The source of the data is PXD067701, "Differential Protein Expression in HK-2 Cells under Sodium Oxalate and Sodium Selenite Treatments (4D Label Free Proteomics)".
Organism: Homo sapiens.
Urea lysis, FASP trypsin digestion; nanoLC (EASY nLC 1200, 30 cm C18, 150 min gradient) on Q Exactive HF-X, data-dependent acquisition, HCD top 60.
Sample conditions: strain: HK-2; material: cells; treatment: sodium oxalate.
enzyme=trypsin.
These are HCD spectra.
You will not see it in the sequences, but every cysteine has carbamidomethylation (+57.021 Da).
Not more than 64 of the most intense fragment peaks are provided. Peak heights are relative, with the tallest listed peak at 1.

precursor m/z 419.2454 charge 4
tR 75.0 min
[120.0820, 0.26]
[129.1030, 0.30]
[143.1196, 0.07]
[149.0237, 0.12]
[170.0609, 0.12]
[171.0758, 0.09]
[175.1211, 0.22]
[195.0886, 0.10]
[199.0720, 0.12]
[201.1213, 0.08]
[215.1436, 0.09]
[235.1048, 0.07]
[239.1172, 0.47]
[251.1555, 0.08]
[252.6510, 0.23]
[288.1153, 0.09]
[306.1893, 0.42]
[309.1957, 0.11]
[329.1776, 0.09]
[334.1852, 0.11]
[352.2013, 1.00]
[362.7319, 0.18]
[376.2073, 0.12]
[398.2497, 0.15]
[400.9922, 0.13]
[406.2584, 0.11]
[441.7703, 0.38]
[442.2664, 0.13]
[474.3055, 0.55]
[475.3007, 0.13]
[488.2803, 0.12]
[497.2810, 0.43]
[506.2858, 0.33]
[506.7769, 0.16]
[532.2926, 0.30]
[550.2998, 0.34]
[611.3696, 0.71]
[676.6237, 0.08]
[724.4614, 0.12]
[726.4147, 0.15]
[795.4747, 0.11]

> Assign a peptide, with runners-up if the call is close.
THLPTIESAIHSVLR
Chance of being right: 99%

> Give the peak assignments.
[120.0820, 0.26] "unknown"
[129.1030, 0.30] "unknown"
[143.1196, 0.07] "unknown"
[149.0237, 0.12] "unknown"
[170.0609, 0.12] "unknown"
[171.0758, 0.09] "unknown"
[175.1211, 0.22] "y1"
[195.0886, 0.10] "unknown"
[199.0720, 0.12] "unknown"
[201.1213, 0.08] "unknown"
[215.1436, 0.09] "unknown"
[235.1048, 0.07] "unknown"
[239.1172, 0.47] "b2"
[251.1555, 0.08] "unknown"
[252.6510, 0.23] "unknown"
[288.1153, 0.09] "unknown"
[306.1893, 0.42] "y5^2"
[309.1957, 0.11] "unknown"
[329.1776, 0.09] "unknown"
[334.1852, 0.11] "b3-H2O"
[352.2013, 1.00] "b3"
[362.7319, 0.18] "y6^2"
[376.2073, 0.12] "unknown"
[398.2497, 0.15] "y7^2"
[400.9922, 0.13] "unknown"
[406.2584, 0.11] "unknown"
[441.7703, 0.38] "y8^2"
[442.2664, 0.13] "unknown"
[474.3055, 0.55] "y4"
[475.3007, 0.13] "unknown"
[488.2803, 0.12] "unknown"
[497.2810, 0.43] "y9-H2O^2"
[506.2858, 0.33] "y9^2"
[506.7769, 0.16] "unknown"
[532.2926, 0.30] "b10^2"
[550.2998, 0.34] "b5"
[611.3696, 0.71] "y5"
[676.6237, 0.08] "unknown"
[724.4614, 0.12] "y6"
[726.4147, 0.15] "unknown"
[795.4747, 0.11] "y7"

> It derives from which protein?
Isoform 4 of Inhibitor of nuclear factor kappa-B kinase-interacting protein (IKBIP, Q70UQ0-4), residues 271 to 285.